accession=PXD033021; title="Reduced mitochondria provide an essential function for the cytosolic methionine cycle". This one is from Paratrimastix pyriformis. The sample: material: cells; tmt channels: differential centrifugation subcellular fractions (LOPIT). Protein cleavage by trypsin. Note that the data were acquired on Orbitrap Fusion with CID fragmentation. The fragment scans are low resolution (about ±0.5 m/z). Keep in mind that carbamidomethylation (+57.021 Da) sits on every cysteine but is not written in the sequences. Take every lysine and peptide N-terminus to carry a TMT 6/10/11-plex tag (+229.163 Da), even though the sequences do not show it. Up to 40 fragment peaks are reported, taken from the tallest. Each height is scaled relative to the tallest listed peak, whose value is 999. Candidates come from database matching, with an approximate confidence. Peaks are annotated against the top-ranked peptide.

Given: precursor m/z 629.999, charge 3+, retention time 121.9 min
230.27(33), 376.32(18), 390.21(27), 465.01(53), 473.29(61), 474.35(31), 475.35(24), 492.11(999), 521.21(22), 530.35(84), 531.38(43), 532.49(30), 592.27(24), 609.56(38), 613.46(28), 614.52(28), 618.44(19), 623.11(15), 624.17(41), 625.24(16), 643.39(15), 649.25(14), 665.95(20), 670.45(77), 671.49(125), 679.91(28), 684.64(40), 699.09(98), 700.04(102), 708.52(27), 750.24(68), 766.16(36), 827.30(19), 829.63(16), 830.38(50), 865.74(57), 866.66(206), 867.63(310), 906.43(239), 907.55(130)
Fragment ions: nothing assigned
ID: unidentified
Precursor neutral mass: 1886.975 Da